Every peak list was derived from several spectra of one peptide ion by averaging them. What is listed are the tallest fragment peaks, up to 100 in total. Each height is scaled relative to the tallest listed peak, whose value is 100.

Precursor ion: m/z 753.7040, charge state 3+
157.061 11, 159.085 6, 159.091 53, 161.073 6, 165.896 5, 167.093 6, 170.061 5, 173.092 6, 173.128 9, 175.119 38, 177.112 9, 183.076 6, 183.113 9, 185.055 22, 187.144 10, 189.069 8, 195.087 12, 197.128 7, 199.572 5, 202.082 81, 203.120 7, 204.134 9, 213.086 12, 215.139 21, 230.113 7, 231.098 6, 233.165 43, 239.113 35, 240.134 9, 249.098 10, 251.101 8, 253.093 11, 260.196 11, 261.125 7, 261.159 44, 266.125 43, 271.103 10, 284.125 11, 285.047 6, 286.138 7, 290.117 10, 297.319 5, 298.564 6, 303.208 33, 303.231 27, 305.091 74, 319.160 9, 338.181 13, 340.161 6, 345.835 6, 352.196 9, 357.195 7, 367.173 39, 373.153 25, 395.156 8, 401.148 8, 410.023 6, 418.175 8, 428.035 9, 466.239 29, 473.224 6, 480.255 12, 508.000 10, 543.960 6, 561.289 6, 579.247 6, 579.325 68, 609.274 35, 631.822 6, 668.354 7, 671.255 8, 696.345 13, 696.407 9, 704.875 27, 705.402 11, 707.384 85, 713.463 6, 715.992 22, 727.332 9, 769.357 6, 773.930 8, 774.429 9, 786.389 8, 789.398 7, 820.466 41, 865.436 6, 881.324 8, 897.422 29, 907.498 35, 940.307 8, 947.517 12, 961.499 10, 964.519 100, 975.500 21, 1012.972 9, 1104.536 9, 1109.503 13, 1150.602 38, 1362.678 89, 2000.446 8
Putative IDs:
1. SNCLITHQPDWGSIQIQYR (tentative)
2. SNCLITHQPDWGSLQIQYR (tentative)
Fragment assignments, assuming the first: 159.091 (immonium W); 175.119 (y1); 185.055 (b2-17); 187.144 (internal IT-28); 197.128 (internal IT-18); 202.082 (b2); 213.086 (internal PD); 215.139 (internal IT); 239.113 (internal TH); 266.125 (internal HQ); 305.091 (b3); 338.181 (y2); 352.196 (internal ITH); 367.173 (internal THQ); 401.148 (b4-17); 418.175 (b4); 466.239 (y3); 480.255 (internal ITHQ); 579.325 (y4); 707.384 (y5); 820.466 (y6); 897.422 (b8); 907.498 (y7); 964.519 (y8); 1109.503 (b10); 1150.602 (y9); 1362.678 (y11)

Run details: Sample origin: Escherichia coli. Fragmentation mode: HCD.